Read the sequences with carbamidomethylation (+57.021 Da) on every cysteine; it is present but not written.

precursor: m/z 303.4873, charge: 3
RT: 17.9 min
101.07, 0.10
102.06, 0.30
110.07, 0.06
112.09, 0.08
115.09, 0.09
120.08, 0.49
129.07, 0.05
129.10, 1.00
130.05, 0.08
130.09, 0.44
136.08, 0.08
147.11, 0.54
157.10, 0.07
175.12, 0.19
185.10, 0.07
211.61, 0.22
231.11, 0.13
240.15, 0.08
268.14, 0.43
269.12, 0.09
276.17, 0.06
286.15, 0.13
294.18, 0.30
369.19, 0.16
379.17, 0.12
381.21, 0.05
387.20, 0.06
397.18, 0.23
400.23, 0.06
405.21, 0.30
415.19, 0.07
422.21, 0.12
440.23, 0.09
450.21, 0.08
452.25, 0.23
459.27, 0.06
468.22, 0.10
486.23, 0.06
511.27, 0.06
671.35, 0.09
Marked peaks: 147.11 (y1); 294.18 (y2); 286.15 (b2); 415.19 (b3); 486.23 (b4); 129.10 (y1-H2O); 130.09 (y1-NH3); 276.17 (y2-H2O); 405.21 (y3-H2O); 268.14 (b2-H2O); 397.18 (b3-H2O); 468.22 (b4-H2O); 102.06 (a1); 387.20 (a3); 112.09 (immonium R-NH3); 120.08 (immonium F)
Assignment: EREAEFK (very high, 99%)
Formula: C39H61N11O14
Calculated mass: 907.4399 Da
Explained intensity: 66%
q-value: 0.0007
Order taken from the database: E1-R2

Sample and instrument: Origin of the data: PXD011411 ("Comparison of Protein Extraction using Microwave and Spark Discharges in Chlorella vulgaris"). The sample derives from Chlorella vulgaris. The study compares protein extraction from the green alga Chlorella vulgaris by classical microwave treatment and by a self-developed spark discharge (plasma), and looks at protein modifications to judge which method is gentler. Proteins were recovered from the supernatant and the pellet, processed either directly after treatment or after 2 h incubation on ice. Conditions of this sample: material: whole cells; treatment: spark discharge; extract: pellet; time: directly processed. Enzyme: trypsin. Spectra were acquired by HCD fragmentation; the instrument was Q Exactive.